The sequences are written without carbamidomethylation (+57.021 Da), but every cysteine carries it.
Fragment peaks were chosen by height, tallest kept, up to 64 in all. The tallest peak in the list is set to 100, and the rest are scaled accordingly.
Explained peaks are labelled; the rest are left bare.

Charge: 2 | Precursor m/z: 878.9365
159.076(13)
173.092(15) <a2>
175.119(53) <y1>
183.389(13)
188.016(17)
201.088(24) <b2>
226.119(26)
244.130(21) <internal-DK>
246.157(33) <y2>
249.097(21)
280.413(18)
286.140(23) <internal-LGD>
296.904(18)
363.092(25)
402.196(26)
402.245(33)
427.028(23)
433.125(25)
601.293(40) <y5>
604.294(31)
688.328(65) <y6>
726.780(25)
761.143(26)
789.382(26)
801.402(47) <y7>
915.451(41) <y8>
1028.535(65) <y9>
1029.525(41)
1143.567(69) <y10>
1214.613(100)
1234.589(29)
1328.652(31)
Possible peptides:
- AELGDKDINISPEEAR (confidence 99%)
Chemical formula: C73H121N21O29
Theoretical neutral mass: 1755.8639 Da
Precursor error: -3.1 ppm
Bonds covered: 9 of 15
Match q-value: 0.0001
From protein: Phosphoribosylaminoimidazole-succinocarboxamide synthase (MMYC01_200853, A0A175WG07)
Location: 166-181
Species: Madurella mycetomatis
Residues whose order the peaks leave open: A1-E2, L3-K6, P12-E14

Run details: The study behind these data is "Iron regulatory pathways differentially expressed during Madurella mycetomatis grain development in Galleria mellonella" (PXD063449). Derived from Madurella mycetomatis. Recorded for this sample: strain: MM55; material: mycelia; treatment: iron limitation; time: 7 days; medium: iron-deplete yeast nitrogen base with glucose and glutamine, pH 6.5; extract: SDS lysate, FASP tryptic digest. The peptides come from proteins digested with trypsin. Precursors were fragmented using HCD; instrument: Q Exactive.